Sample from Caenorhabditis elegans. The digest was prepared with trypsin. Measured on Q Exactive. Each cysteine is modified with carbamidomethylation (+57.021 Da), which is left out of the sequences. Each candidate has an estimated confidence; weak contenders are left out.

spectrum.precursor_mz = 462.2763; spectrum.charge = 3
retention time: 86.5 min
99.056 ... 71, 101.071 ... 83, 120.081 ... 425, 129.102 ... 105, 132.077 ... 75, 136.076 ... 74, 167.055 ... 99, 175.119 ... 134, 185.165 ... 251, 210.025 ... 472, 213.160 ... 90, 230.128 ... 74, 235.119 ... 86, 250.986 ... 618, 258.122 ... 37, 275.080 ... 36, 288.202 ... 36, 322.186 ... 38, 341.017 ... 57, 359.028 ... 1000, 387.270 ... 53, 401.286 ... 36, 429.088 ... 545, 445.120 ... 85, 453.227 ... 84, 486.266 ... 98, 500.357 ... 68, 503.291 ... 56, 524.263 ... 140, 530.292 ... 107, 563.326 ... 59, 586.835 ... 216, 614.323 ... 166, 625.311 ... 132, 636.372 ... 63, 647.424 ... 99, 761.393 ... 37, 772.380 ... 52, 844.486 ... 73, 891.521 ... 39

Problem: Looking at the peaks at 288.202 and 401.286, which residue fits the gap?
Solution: The spacing comes out at 113.084. That corresponds to leucine or isoleucine (L/I), residue mass 113.084.

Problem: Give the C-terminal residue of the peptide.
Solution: R (arginine).

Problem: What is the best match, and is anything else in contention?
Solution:
1) IVLSQAEKDLLR [99%]

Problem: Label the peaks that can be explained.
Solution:
101.071,imm. Q
175.119,y1
185.165,a2
213.160,b2
288.202,y2
401.286,y3
530.292,y9 2+
586.835,y10 2+
636.372,y11 2+
844.486,y7
Looks chimeric with: RISEQFTAMFR/3 at m/z 462.57, with y2 322.186, y3 453.227, b4 486.266, y4 524.263, b5 614.323, y5 625.311, b6 761.393, y6 772.380